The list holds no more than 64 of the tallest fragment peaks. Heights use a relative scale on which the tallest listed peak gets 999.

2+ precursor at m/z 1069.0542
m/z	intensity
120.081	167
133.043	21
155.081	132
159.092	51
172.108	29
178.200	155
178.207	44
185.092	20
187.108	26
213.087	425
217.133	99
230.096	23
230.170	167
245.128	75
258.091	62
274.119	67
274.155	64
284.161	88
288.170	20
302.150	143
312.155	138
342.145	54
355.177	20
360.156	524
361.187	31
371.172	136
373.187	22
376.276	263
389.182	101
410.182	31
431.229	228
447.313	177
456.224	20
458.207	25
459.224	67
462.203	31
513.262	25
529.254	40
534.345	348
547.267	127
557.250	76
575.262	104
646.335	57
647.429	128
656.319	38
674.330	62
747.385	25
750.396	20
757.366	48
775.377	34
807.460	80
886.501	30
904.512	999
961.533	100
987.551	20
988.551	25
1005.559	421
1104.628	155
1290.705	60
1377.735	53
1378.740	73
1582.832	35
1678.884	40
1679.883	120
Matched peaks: immonium F (120.081) | immonium C(cam) (133.043) | int PG (155.081) | immonium W (159.092) | int PD-CO (185.092) | int PD (213.087) | a2 (217.133) | int PC(+57.02)-CO (230.096) | intact tag (230.170) | b2 (245.128) | int PC(+57.02) (258.091) | int SW (274.119) | int PGF (302.150) | int PDV (312.155) | b3-H2O (342.145) | int SWV-H2O (355.177) | b3 (360.156) | int PC(+57.02)I (371.172) | int SWV (373.187) | y1 (376.276) | int PGFS (389.182) | a4 (431.229) | y2 (447.313) | int VTPC(+57.02) (458.207) | b4 (459.224) | y3 (534.345) | int PGFSW (575.262) | y4 (647.429) | int PGFSWV (674.330) | y5 (807.460) | y6-H2O (886.501) | y6 (904.512) | y7-H2O (987.551) | y7-H2O+i (988.551) | y7 (1005.559) | y8 (1104.628) | y9 (1290.705) | y10 (1377.735) | y10+i (1378.740) | y13 (1678.884)
ID: FPDVPGFSWVTPC(+57.02)ISAK(+229.16), almost certain
PTMs: carbamidomethylation on C13 and a TMT 6/10/11-plex tag on K17 | Chemical formula: C98[13C]4H150N21[15N]O26S | Calculated mass: 2136.0917 Da | Bond coverage: 13 of 16 | From protein: Arginase-1 (Arg1, Q61176) | Position in protein: 156-172 | Neutral mass: 2136.094 Da | Order taken from the database: F1-P2, P5-F7

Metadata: Sample species: Mus musculus. Enzyme used for proteolysis: trypsin. MS instrument: Orbitrap Fusion Lumos | fragmentation: HCD.